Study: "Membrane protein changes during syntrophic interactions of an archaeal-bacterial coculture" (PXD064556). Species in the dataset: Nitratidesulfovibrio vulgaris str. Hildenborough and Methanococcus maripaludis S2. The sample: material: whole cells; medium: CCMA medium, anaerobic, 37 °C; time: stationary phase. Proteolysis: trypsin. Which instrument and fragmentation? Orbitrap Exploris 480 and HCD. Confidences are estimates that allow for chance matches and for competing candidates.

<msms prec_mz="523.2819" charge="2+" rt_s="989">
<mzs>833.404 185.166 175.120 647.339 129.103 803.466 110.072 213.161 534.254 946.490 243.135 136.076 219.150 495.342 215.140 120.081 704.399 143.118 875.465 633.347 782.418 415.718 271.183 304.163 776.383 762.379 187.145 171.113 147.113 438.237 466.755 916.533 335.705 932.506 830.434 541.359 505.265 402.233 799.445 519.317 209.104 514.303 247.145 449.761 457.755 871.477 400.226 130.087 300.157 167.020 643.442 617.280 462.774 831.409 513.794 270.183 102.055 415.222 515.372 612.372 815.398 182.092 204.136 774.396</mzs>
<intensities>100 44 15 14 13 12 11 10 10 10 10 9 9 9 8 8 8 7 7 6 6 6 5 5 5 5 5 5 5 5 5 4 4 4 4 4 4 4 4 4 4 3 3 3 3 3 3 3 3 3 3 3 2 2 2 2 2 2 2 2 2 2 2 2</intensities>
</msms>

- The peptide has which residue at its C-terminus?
  R, that is, arginine.

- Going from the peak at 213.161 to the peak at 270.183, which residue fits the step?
  The spacing comes out at 57.022. That corresponds to glycine (G), residue mass 57.021.

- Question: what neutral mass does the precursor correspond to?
  That works out to 1044.549 Da: (m/z − 1.00728) × 2.

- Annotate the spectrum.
  175.120 y1, 304.163 y2, 534.254 y4, 647.339 y5, 776.383 y6, 833.404 y7, 946.490 y8, 213.161 b2, 270.183 b3, 815.398 y7-18, 185.166 a2, 143.118 int(IG-28), 171.113 int(IG), 187.145 int(IT-28), 215.140 int(IT), 243.135 int(EI), 300.157 int(IGE), 102.055 Imm-E

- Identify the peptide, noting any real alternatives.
    VIGEITEER (99%)